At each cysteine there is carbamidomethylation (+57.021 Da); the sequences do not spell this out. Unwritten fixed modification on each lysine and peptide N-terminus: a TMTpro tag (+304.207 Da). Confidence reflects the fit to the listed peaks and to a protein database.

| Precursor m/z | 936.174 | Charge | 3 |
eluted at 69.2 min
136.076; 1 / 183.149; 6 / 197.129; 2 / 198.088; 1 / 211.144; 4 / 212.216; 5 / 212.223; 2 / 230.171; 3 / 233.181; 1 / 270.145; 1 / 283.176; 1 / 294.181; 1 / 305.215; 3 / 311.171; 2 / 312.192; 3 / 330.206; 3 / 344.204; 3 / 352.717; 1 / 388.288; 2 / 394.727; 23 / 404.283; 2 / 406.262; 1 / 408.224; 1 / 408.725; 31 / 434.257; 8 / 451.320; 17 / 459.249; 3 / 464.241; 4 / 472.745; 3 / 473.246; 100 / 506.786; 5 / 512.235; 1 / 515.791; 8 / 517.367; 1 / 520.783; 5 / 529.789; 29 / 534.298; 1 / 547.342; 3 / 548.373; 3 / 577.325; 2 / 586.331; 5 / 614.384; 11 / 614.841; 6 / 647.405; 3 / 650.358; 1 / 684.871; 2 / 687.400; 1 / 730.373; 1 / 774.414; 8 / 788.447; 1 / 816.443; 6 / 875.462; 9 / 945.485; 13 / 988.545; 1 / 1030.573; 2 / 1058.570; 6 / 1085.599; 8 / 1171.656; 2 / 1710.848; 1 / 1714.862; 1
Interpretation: ELM(+15.99)GEEILGASLSAPLTCYK
Chance of being right: 90%
Modified residues: oxidation on M3
Elemental formula: C111[13C]14H206N24[15N]4O39S2
Theoretical neutral mass: 2805.4790 Da
Share of listed intensity explained: 26%
Cleavages seen: 8 of 19
Stretches of unproven order: M3-A14
Assigned peaks: 136.08 [imm Y] | 305.22 [whole tag] | 406.26 [a1] | 434.26 [b1] | 451.32 [y1] | 534.30 [y6-H2O^2+] | 547.34 [b2] | 614.38 [y2] | 687.40 [b4-CH4SO] | 774.41 [y3] | 816.44 [b5-CH4SO] | 875.46 [y4] | 945.49 [b6-CH4SO] | 988.55 [y5] | 1058.57 [b7-CH4SO] | 1085.60 [y6] | 1171.66 [b8-CH4SO]

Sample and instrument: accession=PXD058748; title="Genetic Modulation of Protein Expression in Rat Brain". The specimen is from Rattus norvegicus. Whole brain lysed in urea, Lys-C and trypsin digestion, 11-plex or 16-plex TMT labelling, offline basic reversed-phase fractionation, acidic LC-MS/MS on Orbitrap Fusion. Experimental condition: material: whole brain. Digestion enzyme: trypsin. Measured on Orbitrap Fusion (HCD).